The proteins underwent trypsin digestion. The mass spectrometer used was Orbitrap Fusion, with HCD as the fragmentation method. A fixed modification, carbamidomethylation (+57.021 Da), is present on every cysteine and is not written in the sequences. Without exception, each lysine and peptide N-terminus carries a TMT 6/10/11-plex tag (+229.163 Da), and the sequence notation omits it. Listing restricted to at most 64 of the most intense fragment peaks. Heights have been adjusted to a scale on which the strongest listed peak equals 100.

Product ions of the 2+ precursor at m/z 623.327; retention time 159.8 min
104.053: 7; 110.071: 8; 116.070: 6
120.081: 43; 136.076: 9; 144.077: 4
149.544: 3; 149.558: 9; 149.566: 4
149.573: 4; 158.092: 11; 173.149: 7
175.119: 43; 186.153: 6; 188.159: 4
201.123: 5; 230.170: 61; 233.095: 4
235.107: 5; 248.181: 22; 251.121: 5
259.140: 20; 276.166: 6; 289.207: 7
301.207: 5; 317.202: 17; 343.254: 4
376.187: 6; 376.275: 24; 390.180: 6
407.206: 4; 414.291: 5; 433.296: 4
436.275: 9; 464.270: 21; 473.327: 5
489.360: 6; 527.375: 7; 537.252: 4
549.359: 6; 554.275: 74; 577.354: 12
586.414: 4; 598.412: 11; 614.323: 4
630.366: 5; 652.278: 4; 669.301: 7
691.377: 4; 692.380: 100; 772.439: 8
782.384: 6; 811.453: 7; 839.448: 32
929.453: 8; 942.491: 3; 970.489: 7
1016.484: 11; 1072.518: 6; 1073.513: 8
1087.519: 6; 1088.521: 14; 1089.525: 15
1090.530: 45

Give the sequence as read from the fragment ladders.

Precursor m/z 623.327 at 2+ works out to 1244.639 Da neutral mass.

The y-ion series, read from the C-terminus, with a start of 19.018 (water plus a proton):
y1 175.119: +156.101 = R
y2 276.166: +101.047 = T
y3 407.206: +131.040 = M
y4 554.275: +147.069 = F
y5 669.301: +115.026 = D
y6 782.384: +113.083 = L/I
y7 929.453: +147.069 = F
The gap from the last y ion to the whole peptide (MH+) is 316.19, which corresponds to S with the terminal +229.16

Reading from the N-terminal end, the b series starts at a proton (1.007):
b1 317.202: +316.195 = S with the terminal +229.16
b2 464.270: +147.068 = F
b3 577.354: +113.084 = L/I
b4 692.380: +115.026 = D
b5 839.448: +147.068 = F
b6 970.489: +131.041 = M
Remaining mass between the last b ion and MH+ - H2O: 257.15 = a gap that could be R + T

This spectrum was matched to SFIDFMTR, which has a computed mass of 1244.643 Da. Telling L from I takes more than these masses.

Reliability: 99%
Peak assignments: 175.119 is y(1), 276.166 is y(2), 407.206 is y(3), 554.275 is y(4), 669.301 is y(5), 782.384 is y(6), 929.453 is y(7), 317.202 is b(1), 464.270 is b(2), 577.354 is b(3), 692.380 is b(4), 839.448 is b(5), 970.489 is b(6), 158.092 is y(1)-NH3, 259.140 is y(2)-NH3, 390.180 is y(3)-NH3, 537.252 is y(4)-NH3, 652.278 is y(5)-NH3, 289.207 is a(1), 436.275 is a(2), 549.359 is a(3), 811.453 is a(5), 942.491 is a(6), 614.323 is precursor-H2O 2+, 233.095 is internal MT, 376.187 is internal FID, 104.053 is immonium M, 120.081 is immonium F, 230.170 is cleaved tag